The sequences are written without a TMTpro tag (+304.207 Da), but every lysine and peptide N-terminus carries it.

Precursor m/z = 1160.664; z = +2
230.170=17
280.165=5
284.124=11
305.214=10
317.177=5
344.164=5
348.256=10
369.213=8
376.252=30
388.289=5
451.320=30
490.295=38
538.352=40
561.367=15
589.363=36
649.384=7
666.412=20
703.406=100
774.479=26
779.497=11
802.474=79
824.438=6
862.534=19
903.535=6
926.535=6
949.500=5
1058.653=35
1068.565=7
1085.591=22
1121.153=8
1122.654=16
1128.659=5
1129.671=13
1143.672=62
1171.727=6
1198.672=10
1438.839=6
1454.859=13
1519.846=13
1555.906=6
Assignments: 451.320 (y1 +K); 538.352 (y2 +S); 666.412 (y3 +Q); 779.497 (y4 +L); 926.535 (y5 +M[Oxidation]); 1122.654 (y7 +PV); 376.252 (b1 +A); 490.295 (b2 +N); 589.363 (b3 +V); 703.406 (b4 +N); 802.474 (b5 +V); 1085.591 (b8 +PAD); 1198.672 (b9 +I); 649.384 (y3-NH3); 862.534 (y5-CH4SO); 1058.653 (y7-CH4SO); 1454.859 (y11-CH4SO); 1068.565 (b8-NH3); 348.256 (a1); 561.367 (a3); 774.479 (a5); 1128.659 (precursor-CH4SO++); 284.124 (internal PAD); 344.164 (internal PVM[Oxidation]); 305.214 (cleaved tag)
Best hit: ANVNVPADIPVM[Oxidation]LQSK - almost certain, 99%
Matched intensity: 78% | Backbone bonds with an ion: 12 of 15 | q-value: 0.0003 | Precursor neutral mass: 2319.313 Da | Stretches of unproven order: P6-D8, P10-V11

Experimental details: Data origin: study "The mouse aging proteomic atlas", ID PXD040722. Sampled organism(s): Mus musculus. Experimental condition: strain: C57BL/6J; genotype: wild type; mixed in run: ages 6, 15, 24 and 30 months. Protease used: trypsin. Which instrument? Orbitrap Fusion Lumos.